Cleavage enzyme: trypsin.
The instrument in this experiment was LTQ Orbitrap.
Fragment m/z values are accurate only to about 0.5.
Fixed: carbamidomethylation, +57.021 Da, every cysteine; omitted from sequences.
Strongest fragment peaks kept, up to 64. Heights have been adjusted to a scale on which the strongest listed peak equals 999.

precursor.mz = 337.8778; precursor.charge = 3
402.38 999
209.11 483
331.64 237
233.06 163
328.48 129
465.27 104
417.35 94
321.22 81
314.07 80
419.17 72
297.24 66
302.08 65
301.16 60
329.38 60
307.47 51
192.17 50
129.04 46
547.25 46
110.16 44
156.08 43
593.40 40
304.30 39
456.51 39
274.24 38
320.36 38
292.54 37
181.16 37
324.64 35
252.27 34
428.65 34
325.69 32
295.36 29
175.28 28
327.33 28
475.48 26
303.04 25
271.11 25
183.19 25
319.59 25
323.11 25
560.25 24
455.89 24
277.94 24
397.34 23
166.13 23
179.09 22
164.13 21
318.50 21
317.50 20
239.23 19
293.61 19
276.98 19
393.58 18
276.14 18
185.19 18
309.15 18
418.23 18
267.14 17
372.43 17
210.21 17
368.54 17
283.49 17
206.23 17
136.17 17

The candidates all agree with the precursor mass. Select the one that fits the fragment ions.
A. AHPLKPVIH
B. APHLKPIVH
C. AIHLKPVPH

Best fit: A
Compare the matched b and y ions: 14 for A, 12 for B and 3 for C.

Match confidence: confident, 99%
Peak identities:
  156.08 y1
  465.27 y4
  233.06 y4++
  593.40 y5
  402.38 y7++
  209.11 b2
  419.17 b4
  547.25 b5
  110.16 imm(H)